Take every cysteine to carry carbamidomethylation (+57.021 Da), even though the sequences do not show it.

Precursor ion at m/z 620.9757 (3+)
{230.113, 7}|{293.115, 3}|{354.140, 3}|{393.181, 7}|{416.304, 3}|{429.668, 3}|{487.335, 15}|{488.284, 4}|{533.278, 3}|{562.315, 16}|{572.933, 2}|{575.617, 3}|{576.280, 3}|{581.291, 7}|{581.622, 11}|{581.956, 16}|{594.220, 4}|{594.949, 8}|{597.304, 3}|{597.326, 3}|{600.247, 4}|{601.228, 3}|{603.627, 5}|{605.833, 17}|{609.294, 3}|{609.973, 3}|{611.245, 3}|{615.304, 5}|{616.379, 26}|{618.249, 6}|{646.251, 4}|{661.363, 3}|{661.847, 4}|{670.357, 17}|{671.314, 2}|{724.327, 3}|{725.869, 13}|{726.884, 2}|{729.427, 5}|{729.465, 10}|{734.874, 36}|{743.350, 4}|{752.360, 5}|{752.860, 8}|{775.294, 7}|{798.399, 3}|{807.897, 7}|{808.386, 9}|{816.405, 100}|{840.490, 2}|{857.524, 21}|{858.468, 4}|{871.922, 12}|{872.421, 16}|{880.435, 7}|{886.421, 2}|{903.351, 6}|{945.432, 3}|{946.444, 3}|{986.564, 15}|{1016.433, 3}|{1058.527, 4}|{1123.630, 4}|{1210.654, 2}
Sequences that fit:
- TQYEESHEQIEALRK	99%
Molecular formula: C79H125N23O29
Share of listed intensity explained: 69%
Cleavages seen: 12 of 14
Neutral mass: 1859.905 Da
Order not shown by the fragments: L13-K15
Identified fragments: y13++ (816.405); y12++ (734.874); y5+ (616.379); y7+ (857.524); y11++ (670.357); y10++ (605.833); y14-NH3++ isotope (872.421); y9++ (562.315); y4+ (487.335); y8+ (986.564); y12-H2O++ (725.869); y14-NH3++ (871.922); y6+ (729.465); y14++ (880.435); y13-NH3++ (807.897); b3+ (393.181); b2+ (230.113); p-NH3+++ (615.304); y11-NH3++ (661.847); y9+ (1123.630); b7-NH3++ (429.668); y10-NH3++ (597.326); int(YE) (293.115); int(ESH) (354.140); y3+ (416.304); y10+ (1210.654); y7-NH3+ (840.490)

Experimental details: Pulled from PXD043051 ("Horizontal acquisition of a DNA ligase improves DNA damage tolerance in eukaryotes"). The sample comes from Adineta vaga. Experimental condition: material: whole animal soluble protein extract. Digestion was done with trypsin. These spectra were measured on timsTOF Pro.